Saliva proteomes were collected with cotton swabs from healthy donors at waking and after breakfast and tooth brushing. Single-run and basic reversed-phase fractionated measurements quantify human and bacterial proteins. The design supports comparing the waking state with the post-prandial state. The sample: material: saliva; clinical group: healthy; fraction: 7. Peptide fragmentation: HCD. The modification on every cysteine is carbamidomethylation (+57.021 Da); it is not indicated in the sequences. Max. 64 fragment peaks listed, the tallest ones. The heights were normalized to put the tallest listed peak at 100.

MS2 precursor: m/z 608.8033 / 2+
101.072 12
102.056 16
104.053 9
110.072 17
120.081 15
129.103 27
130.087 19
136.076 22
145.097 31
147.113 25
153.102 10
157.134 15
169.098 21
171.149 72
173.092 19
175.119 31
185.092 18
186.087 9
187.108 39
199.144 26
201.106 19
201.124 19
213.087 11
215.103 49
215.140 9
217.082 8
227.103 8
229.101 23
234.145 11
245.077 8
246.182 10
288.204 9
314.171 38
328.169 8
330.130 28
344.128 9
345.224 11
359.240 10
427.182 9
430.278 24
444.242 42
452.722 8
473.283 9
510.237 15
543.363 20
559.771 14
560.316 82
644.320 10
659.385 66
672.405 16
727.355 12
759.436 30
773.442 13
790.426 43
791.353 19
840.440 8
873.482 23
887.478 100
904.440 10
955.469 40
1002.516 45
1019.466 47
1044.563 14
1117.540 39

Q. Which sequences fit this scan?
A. VDDPMVSQGLR
How sure: 99%

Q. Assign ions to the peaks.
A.
887.478: y8
560.316: y5
659.385: y6
215.103: b2
790.426: y7
444.242: y8(2+)
1117.540: y10
187.108: a2
175.119: y1
330.130: b3
229.101: internal PM
201.106: internal PM-CO
185.092: internal DP-CO
101.072: Imm-Q
345.224: y3
213.087: internal DP
186.087: internal QG
344.128: internal DPM
473.283: y4
104.053: Imm-M
288.204: y2
427.182: b4
328.169: internal PMV

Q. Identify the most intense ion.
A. The ion observed at m/z 887.478 is y8. It represents the last 8 residues (PMVSQGLR), charge 1+.

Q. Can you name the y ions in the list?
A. y1, y2, y3, y4, y5, y6, y7, y8 and y10.